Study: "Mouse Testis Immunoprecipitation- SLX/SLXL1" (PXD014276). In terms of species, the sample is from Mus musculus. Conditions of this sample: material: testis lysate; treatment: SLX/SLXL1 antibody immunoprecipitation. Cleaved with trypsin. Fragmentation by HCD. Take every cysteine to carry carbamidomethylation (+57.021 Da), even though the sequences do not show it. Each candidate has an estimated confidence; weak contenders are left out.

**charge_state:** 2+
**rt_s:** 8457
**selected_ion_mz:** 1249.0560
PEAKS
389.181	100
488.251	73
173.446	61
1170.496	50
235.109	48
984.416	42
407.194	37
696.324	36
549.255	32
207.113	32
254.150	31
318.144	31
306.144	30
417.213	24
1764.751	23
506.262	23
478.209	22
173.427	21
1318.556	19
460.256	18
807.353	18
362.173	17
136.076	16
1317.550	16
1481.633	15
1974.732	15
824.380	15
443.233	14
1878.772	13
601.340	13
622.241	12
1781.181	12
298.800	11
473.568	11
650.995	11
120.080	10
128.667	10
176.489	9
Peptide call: AYATVIDGPEYFWCQFADSEK
Confidence in the match: near certain, 99%
Not ruled out: none
Monoisotopic mass: 2496.0944 Da
Mass error: +1.2 ppm
Cleavages seen: 11 of 20
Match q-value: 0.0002
Protein: Tudor domain-containing protein 6 (Tdrd6, P61407)
Taxon: Mus musculus
Order not fixed by the main ion series: A1-Y2, D7-Y11, A17-K21
Matched peaks: 120.080 is immonium F | 136.076 is immonium Y | 207.113 is a2 | 235.109 is b2 | 306.144 is b3 | 389.181 is b4-H2O | 407.194 is b4 | 488.251 is b5-H2O | 506.262 is b5 | 549.255 is y5 | 601.340 is b6-H2O | 696.324 is y6 | 807.353 is y7-NH3 | 824.380 is y7 | 984.416 is y8 | 1170.496 is y9 | 1317.550 is y10 | 1318.556 is y10 M+1 | 1878.772 is y15